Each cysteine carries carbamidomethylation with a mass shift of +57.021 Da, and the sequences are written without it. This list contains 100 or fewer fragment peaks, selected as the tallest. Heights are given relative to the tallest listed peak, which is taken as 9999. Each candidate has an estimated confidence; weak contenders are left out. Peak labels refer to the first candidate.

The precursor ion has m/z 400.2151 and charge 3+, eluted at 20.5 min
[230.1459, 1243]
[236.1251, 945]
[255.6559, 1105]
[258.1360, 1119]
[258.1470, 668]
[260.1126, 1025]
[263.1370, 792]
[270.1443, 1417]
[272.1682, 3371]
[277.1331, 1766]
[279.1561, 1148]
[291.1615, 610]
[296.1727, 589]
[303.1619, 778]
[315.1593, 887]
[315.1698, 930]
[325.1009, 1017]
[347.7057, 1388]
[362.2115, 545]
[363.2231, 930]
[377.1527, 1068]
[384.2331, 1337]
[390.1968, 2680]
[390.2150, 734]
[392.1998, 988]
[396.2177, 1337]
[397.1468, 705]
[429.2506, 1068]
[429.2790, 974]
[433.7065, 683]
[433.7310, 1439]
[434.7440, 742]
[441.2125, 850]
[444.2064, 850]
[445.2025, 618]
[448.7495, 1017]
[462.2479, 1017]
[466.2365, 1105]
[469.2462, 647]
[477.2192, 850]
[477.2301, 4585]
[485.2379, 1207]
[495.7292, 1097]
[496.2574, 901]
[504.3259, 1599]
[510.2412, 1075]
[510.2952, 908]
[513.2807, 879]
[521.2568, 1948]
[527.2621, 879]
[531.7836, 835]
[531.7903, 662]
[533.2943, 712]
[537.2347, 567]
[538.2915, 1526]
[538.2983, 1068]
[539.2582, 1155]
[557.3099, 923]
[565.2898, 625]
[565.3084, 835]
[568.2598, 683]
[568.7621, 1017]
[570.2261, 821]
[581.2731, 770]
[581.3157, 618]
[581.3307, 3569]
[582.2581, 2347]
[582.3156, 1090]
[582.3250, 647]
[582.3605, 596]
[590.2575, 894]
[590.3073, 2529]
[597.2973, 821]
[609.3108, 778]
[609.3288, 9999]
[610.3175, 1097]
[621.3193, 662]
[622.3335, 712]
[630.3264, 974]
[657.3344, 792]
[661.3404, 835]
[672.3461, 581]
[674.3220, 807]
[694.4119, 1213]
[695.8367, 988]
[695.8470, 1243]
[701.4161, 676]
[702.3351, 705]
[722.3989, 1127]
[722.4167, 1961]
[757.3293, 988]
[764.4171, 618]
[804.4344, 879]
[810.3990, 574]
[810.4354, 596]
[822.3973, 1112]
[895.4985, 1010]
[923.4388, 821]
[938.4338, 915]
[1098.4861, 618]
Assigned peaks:
y4: 390.1968
y5: 477.2301
y6: 590.3073
y7: 661.3404
y8^3+: 270.1443
b4: 538.2915
b5: 609.3288
b6: 722.4167
b8^2+: 433.7310
b9^2+: 462.2479
y2-H2O: 258.1470
y3-H2O: 315.1698
b4-NH3: 521.2568
b7-H2O^2+: 396.2177
a3: 363.2231
a4: 510.2952
a5: 581.3307
a6: 694.4119
int PFAL: 429.2506
First choice: HRPFALSGGEK
Certainty: firm
PTMs: none | Formula: C53H83N17O15 | Calculated mass: 1197.6255 Da | Mass error: -1.7 ppm | Share of listed intensity explained: 35% | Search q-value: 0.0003 | Protein: Vitamin B12 import ATP-binding protein BtuD (NEF87_000119, A0ABY6HMN1) | Precursor neutral mass: 1197.623 Da

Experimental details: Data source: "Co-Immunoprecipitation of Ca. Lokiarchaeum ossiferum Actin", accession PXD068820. The origin of the sample is Candidatus Lokiarchaeum ossiferum. Sample conditions: material: formaldehyde-crosslinked cell lysate; treatment: anti-Lokiactin antibody pull-down; extract: immunoprecipitation, on-bead digest. The enzyme used for digestion was trypsin. Data acquired on timsTOF HT.